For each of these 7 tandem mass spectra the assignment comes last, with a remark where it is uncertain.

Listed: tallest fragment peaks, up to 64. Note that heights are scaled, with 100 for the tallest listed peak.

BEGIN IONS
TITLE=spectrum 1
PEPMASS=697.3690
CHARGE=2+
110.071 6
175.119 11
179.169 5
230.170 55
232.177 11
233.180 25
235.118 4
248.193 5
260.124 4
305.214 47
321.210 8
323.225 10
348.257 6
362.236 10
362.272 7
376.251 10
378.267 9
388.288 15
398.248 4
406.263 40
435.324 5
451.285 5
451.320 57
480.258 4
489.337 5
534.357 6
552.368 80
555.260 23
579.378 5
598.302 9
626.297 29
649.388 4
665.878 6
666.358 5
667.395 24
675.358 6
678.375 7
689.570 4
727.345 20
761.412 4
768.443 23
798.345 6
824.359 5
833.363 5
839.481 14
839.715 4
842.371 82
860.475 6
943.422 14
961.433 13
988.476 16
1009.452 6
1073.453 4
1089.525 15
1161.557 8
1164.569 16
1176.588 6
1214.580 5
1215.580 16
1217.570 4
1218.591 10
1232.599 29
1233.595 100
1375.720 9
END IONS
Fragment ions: intact tag = 305.214, a1 = 378.267, b1 = 406.263, y1 = 451.320, y2-H2O = 534.357, y2 = 552.368, b2 = 555.260, a3 = 598.302, b3 = 626.297, y3-H2O = 649.388, y3 = 667.395, b4 = 727.345, y4 = 768.443, b5-H2O = 824.359, y5 = 839.481, b5 = 842.371, b6 = 943.422, y6 = 988.476
Assignment: [+304.2071]-TC[+45.9877]ATDTK[+304.2071] (highly likely, 90%)
Observed mass: 1392.723 Da

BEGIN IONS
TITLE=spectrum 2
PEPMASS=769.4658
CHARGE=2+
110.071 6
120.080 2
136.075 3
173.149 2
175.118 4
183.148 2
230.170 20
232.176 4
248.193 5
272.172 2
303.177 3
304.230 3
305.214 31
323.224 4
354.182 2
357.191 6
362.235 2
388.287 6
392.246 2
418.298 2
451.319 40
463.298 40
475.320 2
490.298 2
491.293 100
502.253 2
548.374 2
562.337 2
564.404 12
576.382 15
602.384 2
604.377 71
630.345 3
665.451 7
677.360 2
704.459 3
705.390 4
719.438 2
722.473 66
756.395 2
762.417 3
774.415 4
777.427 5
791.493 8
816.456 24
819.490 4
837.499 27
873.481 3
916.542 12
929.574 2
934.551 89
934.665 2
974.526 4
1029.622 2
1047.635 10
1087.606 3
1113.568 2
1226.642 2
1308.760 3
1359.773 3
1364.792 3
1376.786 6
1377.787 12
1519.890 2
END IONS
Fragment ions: intact tag = 305.214, y1 = 451.319, a1 = 463.298, b1 = 491.293, y2 = 564.404, a2 = 576.382, b2 = 604.377, y3 = 665.451, y4-H2O = 704.459, y4 = 722.473, b4 = 816.456, y5-H2O = 819.490, y5 = 837.499, b5 = 873.481, y6-H2O = 916.542, y6 = 934.551, b6 = 974.526, y7-H2O = 1029.622, y7 = 1047.635, b7 = 1087.606
Assignment: (+304.21)-WLPN(+0.98)GTLK(+304.21) (almost certain, 99%)
Bond coverage: 7 of 7; Observed mass: 1536.917 Da

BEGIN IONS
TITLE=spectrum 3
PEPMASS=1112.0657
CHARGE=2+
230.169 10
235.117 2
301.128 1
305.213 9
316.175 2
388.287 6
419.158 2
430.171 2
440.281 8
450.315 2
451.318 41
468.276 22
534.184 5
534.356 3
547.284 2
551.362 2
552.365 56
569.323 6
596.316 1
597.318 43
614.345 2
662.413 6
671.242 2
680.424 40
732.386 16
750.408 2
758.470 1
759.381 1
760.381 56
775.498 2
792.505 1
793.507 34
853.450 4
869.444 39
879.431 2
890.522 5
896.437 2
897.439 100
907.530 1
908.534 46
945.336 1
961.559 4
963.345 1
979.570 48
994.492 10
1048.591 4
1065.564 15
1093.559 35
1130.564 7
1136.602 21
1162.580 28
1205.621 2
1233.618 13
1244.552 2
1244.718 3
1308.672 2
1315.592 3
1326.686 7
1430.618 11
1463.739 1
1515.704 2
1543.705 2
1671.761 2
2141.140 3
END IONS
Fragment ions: internal-HP = 235.117, internal-YH = 301.128, intact tag = 305.213, internal-PVC[+47.9847]A = 419.158, internal-EYH = 430.171, a1 = 440.281, y1 = 451.318, b1 = 468.276, internal-PVC[+47.9847]AD = 534.184, y2-H2O = 534.356, b6(2+) = 547.284, y2 = 552.365, a2 = 569.323, b2 = 597.318, y3-H2O = 662.413, y3 = 680.424, b3 = 760.381, y4-H2O = 775.498, y4 = 793.507, a4 = 869.444, b4-H2O = 879.431, y5-H2O = 890.522, b4 = 897.439, y5 = 908.534, y6-H2O = 961.559, y6 = 979.570, b5 = 994.492, a6 = 1065.564, b6 = 1093.559, y7 = 1130.564, b7 = 1244.552, y9-H2O = 1308.672, b8 = 1315.592, y9 = 1326.686, b9 = 1430.618, y10 = 1463.739, a10 = 1515.704, b10 = 1543.705, b11 = 1671.761
Assignment: [+304.2071]-YEYHPVC[+47.9847]ADLQTK[+304.2071] (about even, 40%)
Observed mass: 2222.117 Da

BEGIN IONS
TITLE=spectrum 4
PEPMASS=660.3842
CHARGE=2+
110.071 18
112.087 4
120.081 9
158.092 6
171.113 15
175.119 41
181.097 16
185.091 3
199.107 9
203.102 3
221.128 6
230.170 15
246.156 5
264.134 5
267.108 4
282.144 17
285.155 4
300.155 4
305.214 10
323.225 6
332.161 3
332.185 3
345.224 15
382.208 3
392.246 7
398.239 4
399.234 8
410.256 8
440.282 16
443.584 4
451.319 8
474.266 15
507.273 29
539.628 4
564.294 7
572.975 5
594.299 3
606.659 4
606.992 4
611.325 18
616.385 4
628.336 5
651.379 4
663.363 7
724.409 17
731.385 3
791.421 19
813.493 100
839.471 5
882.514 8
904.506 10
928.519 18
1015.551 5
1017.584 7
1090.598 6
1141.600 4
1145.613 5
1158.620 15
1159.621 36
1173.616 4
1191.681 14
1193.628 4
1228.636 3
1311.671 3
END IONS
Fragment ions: imm(R-NH3) = 112.087, y1-NH3 = 158.092, y1 = 175.119, internal-GVQ = 285.155, intact tag = 305.214, b1 = 392.246, internal-GVQL = 398.239, y3-NH3 = 399.234, b2 = 507.273, b3 = 564.294, prec-H2O(2+) = 651.379, b4 = 663.363, b5 = 791.421, y7 = 813.493, b6 = 904.506, y8 = 928.519, b7 = 1017.584
Assignment: (+304.21)-SN(+0.98)GVQLLQR (almost certain, 99%)
Bond coverage: 8 of 8; Organism: Mus musculus; Observed mass: 1318.754 Da

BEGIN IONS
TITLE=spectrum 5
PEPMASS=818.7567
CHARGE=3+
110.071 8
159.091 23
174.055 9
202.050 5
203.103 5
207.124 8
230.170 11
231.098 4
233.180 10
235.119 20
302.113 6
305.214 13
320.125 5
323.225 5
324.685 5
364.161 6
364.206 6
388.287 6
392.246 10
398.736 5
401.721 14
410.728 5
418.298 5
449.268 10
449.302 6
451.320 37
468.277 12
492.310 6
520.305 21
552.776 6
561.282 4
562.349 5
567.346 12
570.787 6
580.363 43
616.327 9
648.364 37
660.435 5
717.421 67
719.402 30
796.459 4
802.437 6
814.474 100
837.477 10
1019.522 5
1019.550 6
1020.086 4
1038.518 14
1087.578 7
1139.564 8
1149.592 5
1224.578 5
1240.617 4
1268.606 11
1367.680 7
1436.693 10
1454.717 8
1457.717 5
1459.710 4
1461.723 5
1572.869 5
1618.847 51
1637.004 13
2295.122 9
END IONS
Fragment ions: imm(H) = 110.071, imm(W) = 159.091, internal-TE-CO = 203.103, internal-PH-CO = 207.124, internal-TE = 231.098, internal-PH = 235.119, internal-TW(+31.99)-H2O = 302.113, intact tag = 305.214, internal-TW(+31.99) = 320.125, internal-PHE = 364.161, b1 = 392.246, y4-H2O(2+) = 398.736, b2 = 449.268, y1 = 451.320, a3 = 492.310, b3 = 520.305, y2-H2O = 562.349, y2 = 580.363, b4 = 648.364, y3 = 717.421, b5 = 719.402, y4-H2O = 796.459, b6-H2O = 802.437, y4 = 814.474, b7 = 1038.518, y6 = 1087.578, b8 = 1139.564, a9 = 1240.617, b9 = 1268.606, b10 = 1367.680, b11-H2O = 1436.693, b11 = 1454.717
Assignment: (+304.21)-SGAQATW(+31.99)TEVSWPHEK(+304.21) (highly likely, 90%)
Bond coverage: 14 of 15; Organism: Mus musculus; Observed mass: 2453.248 Da

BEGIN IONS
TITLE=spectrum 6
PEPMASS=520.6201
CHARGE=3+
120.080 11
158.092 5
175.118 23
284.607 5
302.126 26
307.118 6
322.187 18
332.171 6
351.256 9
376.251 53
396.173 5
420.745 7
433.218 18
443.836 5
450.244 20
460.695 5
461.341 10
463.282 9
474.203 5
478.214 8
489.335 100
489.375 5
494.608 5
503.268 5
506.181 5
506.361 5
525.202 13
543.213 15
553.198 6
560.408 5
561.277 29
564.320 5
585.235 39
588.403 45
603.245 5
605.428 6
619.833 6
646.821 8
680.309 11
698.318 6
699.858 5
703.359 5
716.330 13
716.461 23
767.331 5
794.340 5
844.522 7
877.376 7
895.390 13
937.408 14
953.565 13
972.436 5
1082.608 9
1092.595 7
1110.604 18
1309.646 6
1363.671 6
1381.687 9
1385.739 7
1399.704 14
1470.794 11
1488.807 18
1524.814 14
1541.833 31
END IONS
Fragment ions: imm(F) = 120.080, y1-NH3 = 158.092, y1 = 175.118, y4(2+) = 302.126, y2 = 322.187, b1 = 376.251, y3-NH3 = 433.218, y3 = 450.244, a2 = 461.341, y7-NH3(2+) = 478.214, b2 = 489.335, a3 = 560.408, y4-H2O = 585.235, b3 = 588.403, y4 = 603.245, y5-H2O = 698.318, y5 = 716.330, b4 = 716.461, b5 = 844.522, a7 = 1082.608, b7-H2O = 1092.595, b7 = 1110.604, b9 = 1385.739
Assignment: (+304.21)-ALVQQLEQFR + an aluminium ion in place of three protons (+23.958 Da) (site open) (highly likely, 90%)
Organism: Mus musculus; Observed mass: 1558.838 Da

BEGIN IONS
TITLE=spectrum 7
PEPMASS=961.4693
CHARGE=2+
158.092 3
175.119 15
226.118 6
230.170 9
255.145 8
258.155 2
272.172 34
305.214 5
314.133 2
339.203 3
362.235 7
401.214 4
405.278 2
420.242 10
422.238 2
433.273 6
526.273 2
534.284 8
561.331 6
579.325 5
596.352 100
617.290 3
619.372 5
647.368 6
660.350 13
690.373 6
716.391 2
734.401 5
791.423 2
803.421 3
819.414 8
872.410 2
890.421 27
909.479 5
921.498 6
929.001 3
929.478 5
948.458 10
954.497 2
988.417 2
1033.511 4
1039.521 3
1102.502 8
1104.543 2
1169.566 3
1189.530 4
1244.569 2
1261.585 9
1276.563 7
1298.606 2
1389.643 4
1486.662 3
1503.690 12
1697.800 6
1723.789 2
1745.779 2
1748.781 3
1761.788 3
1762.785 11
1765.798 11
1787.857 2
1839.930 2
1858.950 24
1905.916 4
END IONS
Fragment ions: y1-NH3 = 158.092, y1 = 175.119, y2-CH4SO = 258.155, intact tag = 305.214, b1 = 362.235, a2 = 405.278, b2 = 433.273, b3 = 561.331, y5-CH4SO = 596.352, y5 = 660.350, b4 = 690.373, a5 = 791.423, b5 = 819.414, y8-CH4SO = 909.479, b6 = 948.458, b9-NH3 = 1244.569, b9 = 1261.585
Assignment: (+304.21)-GAQEEEPTDPQLM(+15.99)R via the M+1 peak (more likely than not, 75%); or (+304.21)-GAQEEEPTDP(+15.99)QLMR via the M+1 peak (less likely, 25%)
The doubt is over which residue is modified.
Organism: Mus musculus; Observed mass: 1920.924 Da (M+1 peak)

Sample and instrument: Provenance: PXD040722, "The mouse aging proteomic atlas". The sample comes from Mus musculus. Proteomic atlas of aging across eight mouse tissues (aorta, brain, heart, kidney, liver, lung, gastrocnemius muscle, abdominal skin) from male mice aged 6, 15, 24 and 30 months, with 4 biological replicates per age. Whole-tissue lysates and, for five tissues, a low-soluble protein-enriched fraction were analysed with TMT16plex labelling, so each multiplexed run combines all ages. The proteins had been digested by trypsin. Instrument for these spectra: Orbitrap Fusion Lumos.